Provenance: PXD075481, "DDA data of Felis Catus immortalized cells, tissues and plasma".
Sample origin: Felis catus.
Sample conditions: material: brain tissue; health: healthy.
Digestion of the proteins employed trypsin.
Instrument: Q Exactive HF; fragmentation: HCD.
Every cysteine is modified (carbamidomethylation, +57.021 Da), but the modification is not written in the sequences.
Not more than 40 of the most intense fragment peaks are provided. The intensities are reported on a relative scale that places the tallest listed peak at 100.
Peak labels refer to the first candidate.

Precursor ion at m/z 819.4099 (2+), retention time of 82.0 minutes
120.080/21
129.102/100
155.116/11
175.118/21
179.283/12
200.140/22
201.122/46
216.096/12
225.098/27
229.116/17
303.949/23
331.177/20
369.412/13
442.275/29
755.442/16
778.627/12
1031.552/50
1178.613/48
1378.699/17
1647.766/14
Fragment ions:
- y1 +R, 175.118
- y4 +PAV, 442.275
- y7 +DVV, 755.442
- y9 +FE, 1031.552
- y10 +F, 1178.613
- y12 +AE, 1378.699
- b3 +MKA, 331.177
- internal KA, 200.140
- Imm-F, 120.080
Leading candidate: MKAEFFEDVVPAVR
How sure: firm, 98%
PTMs: none; Matched intensity: 46%; Cleavages seen: 7 of 13; From protein: Enolase-phosphatase E1 (OTUD1, A0ABI7Z127); Order taken from the database: M1-K2, F6-E7, D8-V10, P11-V13